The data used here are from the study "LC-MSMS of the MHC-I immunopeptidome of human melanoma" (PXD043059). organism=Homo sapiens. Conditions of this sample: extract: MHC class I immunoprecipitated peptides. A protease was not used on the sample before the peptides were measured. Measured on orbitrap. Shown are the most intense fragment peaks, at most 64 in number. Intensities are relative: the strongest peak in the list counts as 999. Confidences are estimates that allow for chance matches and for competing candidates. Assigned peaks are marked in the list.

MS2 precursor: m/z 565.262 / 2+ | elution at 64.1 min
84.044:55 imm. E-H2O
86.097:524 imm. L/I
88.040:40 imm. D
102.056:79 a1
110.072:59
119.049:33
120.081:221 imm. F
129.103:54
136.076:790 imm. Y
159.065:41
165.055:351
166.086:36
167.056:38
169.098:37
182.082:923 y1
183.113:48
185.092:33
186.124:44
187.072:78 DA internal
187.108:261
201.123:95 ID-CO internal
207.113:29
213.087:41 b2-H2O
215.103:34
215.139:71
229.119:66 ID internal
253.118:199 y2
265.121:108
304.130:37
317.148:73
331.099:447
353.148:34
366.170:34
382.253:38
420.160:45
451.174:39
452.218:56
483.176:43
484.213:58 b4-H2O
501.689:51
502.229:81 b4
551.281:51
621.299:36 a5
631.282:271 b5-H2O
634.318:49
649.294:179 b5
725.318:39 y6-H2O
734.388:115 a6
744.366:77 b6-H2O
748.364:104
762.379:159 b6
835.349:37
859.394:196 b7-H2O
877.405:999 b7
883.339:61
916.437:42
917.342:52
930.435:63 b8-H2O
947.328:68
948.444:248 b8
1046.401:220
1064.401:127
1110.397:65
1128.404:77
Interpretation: ETRDFIDAY
Estimated probability: 0.99
Backbone bonds with an ion: 5 of 8; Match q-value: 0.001; From protein: Cytochrome P450 2J2 (CYP2J2, P51589)